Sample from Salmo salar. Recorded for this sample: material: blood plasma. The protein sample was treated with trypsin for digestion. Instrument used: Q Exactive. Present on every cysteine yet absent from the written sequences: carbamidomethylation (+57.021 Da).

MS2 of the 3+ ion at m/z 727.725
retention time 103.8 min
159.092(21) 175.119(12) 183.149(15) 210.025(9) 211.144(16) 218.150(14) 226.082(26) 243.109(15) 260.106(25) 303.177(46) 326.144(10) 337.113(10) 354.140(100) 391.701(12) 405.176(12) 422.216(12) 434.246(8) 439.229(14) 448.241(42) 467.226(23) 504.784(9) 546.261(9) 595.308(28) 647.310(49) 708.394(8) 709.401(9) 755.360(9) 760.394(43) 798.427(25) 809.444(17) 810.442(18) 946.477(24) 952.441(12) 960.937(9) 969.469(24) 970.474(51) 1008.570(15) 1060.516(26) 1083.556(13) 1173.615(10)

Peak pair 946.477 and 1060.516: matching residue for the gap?
Taking the difference yields 114.039, in agreement with asparagine (N), residue mass 114.043.

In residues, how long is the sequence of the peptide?
Residues: 18.

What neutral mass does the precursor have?
2180.153 Da, found by subtracting 1.00728 from the m/z and multiplying the difference by 3.

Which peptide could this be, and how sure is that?
AKHNYALPIINWLTQDQR
Conf.: 99%

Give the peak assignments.
mz,ion
175.12,y1
303.18,y2
546.26,y4
647.31,y5
760.39,y6
946.48,y7
1060.52,y8
798.43,b7
448.24,b8(2+)
1008.57,b9
504.78,b9(2+)
809.44,b14-H2O(2+)
183.15,internal LP-CO
211.14,internal LP
159.09,imm W